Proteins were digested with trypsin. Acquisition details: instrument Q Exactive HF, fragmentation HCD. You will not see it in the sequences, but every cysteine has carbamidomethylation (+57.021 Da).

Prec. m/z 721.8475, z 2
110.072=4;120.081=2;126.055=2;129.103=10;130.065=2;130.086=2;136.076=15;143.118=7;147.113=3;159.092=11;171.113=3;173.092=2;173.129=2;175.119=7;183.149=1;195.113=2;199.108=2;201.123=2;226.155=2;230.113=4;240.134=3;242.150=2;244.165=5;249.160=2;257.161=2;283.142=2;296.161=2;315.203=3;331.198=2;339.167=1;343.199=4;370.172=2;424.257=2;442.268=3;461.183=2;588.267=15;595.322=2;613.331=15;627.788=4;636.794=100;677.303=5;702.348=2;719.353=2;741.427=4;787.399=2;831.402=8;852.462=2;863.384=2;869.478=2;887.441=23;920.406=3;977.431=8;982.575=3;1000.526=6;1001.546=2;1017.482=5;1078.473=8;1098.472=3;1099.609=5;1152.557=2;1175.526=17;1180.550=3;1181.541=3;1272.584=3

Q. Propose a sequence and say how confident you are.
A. GLPPTGGWGCGIDR
Assignment confidence: confident

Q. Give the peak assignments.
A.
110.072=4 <?>;120.081=2 <?>;126.055=2 <?>;129.103=10 <?>;130.065=2 <?>;130.086=2 <?>;136.076=15 <?>;143.118=7 <a2>;147.113=3 <?>;159.092=11 <Imm-W>;171.113=3 <b2>;173.092=2 <?>;173.129=2 <?>;175.119=7 <y1>;183.149=1 <?>;195.113=2 <internal PP>;199.108=2 <internal PT>;201.123=2 <?>;226.155=2 <?>;230.113=4 <?>;240.134=3 <?>;242.150=2 <?>;244.165=5 <?>;249.160=2 <?>;257.161=2 <?>;283.142=2 <?>;296.161=2 <internal PPT>;315.203=3 <?>;331.198=2 <?>;339.167=1 <?>;343.199=4 <?>;370.172=2 <?>;424.257=2 <?>;442.268=3 <?>;461.183=2 <?>;588.267=15 <y11++>;595.322=2 <?>;613.331=15 <?>;627.788=4 <y12-H2O++>;636.794=100 <y12++>;677.303=5 <y6>;702.348=2 <?>;719.353=2 <?>;741.427=4 <?>;787.399=2 <?>;831.402=8 <?>;852.462=2 <?>;863.384=2 <y7>;869.478=2 <?>;887.441=23 <?>;920.406=3 <y8>;977.431=8 <y9>;982.575=3 <?>;1000.526=6 <?>;1001.546=2 <?>;1017.482=5 <?>;1078.473=8 <y10>;1098.472=3 <?>;1099.609=5 <?>;1152.557=2 <?>;1175.526=17 <y11>;1180.550=3 <?>;1181.541=3 <?>;1272.584=3 <y12>

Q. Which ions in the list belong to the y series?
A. y1, y6, y7, y8, y9, y10, y11 and y12.

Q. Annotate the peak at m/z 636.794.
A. The peak at m/z 636.794 is assigned to y12++, which represents the last 12 residues (PPTGGWGCGIDR), charge 2+.

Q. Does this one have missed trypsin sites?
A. There are none.

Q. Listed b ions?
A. b2.